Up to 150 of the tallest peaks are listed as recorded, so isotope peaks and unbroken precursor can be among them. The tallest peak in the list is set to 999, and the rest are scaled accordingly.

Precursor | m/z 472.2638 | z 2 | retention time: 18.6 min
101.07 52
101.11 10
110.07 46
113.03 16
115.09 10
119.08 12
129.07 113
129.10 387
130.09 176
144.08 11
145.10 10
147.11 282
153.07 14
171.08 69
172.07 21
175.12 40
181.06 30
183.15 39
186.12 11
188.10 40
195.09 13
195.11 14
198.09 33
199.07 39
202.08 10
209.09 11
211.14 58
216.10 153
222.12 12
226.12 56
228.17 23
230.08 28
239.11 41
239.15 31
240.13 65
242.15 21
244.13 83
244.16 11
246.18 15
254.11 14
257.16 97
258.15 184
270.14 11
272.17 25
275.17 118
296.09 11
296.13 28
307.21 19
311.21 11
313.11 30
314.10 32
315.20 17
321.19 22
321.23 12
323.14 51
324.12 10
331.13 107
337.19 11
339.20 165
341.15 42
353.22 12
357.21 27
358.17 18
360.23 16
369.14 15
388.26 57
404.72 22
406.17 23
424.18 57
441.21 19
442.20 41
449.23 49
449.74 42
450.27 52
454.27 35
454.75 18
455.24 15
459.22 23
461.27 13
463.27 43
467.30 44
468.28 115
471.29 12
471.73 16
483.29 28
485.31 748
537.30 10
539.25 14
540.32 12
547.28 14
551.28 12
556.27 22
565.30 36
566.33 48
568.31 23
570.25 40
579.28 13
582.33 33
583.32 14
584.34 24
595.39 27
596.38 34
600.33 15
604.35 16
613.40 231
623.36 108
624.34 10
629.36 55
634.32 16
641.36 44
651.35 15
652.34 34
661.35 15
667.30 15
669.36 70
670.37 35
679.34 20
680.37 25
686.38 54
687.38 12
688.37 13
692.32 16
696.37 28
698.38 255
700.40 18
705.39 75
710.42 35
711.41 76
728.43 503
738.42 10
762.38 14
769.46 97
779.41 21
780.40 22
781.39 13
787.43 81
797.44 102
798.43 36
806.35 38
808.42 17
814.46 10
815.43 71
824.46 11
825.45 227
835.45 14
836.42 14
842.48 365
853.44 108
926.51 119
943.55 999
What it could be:
1) TNDKPLQK [99%]
Elemental formula: C40H70N12O14 | Backbone bonds with an ion: 7 of 7 | Termini: one end was not made by the enzyme
What each peak is:
K immonium: 101.11
y1-H2O: 129.10
y1-NH3: 130.09
y1: 147.11
internal PL-CO: 183.15
a2: 188.10
b2-H2O: 198.09
b2-NH3: 199.07
internal ND-CO: 202.08
internal PL: 211.14
b2: 216.10
internal ND: 230.08
internal LQ: 242.15
internal DK: 244.13
y2-H2O: 257.16
y2-NH3: 258.15
y2: 275.17
y5++: 307.21
b3-H2O: 313.11
b3-NH3: 314.10
b3: 331.13
internal PLQ: 339.20
internal NDK: 358.17
y3: 388.26
b4-H2O: 441.21
b4-NH3: 442.20
internal DKPL: 454.27
b4: 459.22
y4-H2O: 467.30
y4-NH3: 468.28
y4: 485.31
b5-NH3: 539.25
b5: 556.27
y5-NH3: 596.38
y5: 613.40
a6: 641.36
b6-H2O: 651.35
b6-NH3: 652.34
b6: 669.36
y6-H2O: 710.42
y6-NH3: 711.41
y6: 728.43
y7-H2O: 824.46
y7-NH3: 825.45
y7: 842.48

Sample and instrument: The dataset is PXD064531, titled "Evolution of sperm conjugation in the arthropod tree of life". Conditions of this sample: organism: Cuerna striata; material: spermatostyles (pooled from several males); extract: SDS-PAGE gel slice, in-gel tryptic digest; fraction: gel slice 3. The peptides result from digestion with trypsin. Measured on Orbitrap Fusion Lumos.